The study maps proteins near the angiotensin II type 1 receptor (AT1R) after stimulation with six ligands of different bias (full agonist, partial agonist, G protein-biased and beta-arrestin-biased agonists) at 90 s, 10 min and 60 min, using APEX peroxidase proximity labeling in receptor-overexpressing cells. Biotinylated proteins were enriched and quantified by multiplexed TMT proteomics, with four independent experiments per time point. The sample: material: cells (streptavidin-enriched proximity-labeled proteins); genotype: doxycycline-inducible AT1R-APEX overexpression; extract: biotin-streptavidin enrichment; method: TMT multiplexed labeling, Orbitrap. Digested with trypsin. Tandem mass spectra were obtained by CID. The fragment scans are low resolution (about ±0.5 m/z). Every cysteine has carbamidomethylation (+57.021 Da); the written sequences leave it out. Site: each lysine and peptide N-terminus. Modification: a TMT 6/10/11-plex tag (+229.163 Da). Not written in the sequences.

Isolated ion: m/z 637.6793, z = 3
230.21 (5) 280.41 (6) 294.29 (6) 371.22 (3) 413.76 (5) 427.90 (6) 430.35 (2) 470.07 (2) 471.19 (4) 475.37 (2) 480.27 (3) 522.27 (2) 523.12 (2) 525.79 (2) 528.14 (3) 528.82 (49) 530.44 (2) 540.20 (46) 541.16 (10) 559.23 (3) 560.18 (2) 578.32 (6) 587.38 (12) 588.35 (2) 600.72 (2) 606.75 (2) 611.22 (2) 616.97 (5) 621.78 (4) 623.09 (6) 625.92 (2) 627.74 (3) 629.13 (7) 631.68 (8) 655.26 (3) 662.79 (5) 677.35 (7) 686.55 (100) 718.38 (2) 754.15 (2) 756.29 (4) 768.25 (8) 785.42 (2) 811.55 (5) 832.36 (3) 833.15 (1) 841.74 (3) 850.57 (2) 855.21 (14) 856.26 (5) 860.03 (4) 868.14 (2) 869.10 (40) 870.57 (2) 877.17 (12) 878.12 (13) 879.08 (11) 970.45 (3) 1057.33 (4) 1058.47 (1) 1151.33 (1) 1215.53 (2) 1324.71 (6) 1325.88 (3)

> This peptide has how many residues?
Number of residues: 13.

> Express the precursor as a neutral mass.
Result 1910.016 Da; calc: (m/z − 1.00728) × 3.

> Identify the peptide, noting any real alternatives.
{"KPGISDVTDYSDR": "confident, 99%"}

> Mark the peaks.
- 686.55: b9^2
- 528.82: b6^2
- 540.20: y4
- 869.10: b12^2
- 855.21: y7
- 587.38: b1
- 541.16: y4+i
- 631.68: prec-H2O^3
- 629.13: b8^2
- 1324.71: y12
- 578.32: b7^2
- 294.29: b1^2
- 811.55: b11^2
- 856.26: y7+i
- 662.79: y12^2
- 1057.33: y9
- 756.29: y6
- 860.03: b12-H2O^2
- 655.26: y5
- 371.22: b3^2
- 970.45: y8
- 1325.88: y12+i
- 522.27: y4-H2O
- 588.35: b1+i
- 1058.47: y9+i